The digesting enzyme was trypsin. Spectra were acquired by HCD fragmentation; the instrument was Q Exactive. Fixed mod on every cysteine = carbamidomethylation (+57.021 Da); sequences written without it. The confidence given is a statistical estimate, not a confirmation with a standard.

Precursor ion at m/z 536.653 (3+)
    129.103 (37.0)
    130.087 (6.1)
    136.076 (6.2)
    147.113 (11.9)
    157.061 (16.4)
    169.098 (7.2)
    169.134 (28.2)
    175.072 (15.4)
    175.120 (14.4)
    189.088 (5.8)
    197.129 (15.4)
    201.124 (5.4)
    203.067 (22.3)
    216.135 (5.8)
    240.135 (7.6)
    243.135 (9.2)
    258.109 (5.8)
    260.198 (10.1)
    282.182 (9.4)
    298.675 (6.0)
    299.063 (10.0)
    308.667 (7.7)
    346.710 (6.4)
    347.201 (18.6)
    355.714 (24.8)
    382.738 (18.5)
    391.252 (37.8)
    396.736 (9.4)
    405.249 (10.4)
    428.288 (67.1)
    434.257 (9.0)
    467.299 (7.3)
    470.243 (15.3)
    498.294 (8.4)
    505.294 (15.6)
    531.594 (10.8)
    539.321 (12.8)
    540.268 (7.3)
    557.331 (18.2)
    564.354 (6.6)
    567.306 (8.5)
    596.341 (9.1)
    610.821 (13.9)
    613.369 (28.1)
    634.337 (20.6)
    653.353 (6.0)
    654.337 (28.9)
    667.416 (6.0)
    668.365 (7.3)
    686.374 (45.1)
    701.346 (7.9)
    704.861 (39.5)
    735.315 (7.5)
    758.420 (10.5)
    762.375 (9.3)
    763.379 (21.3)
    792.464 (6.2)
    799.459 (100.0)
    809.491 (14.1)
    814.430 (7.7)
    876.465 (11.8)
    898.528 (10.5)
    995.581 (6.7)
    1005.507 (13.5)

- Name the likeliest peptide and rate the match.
  KKVEQPVIEEPALK
Certainty: 99%

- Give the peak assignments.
  129.103  b2++
130.087  y1-NH3
147.113  y1
169.098  int. PA
169.134  int. PV-CO
197.129  int. PV
243.135  int. IE
258.109  int. EQ
260.198  y2
282.182  int. PAL
298.675  b5-NH3++
346.710  b6-H2O++
347.201  b6-NH3++
355.714  b6++
396.736  b7-NH3++
405.249  b7++
428.288  y4
467.299  b4-H2O
498.294  y9++
539.321  y5-H2O
557.331  y5
596.341  b5-NH3
613.369  b5
668.365  y6-H2O
686.374  y6
792.464  b7-NH3
799.459  y7
809.491  b7
898.528  y8
995.581  y9

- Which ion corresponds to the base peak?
  That peak, m/z 799.459, is y7: the last 7 residues (IEEPALK), charge 1+.

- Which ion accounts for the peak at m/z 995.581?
  What appears at m/z 995.581 is y9, namely the last 9 residues (PVIEEPALK), charge 1+.

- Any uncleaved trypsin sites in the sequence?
  After K1 and K2; 2 in total.

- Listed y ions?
  y1, y2, y4, y5, y6, y7, y8 and y9.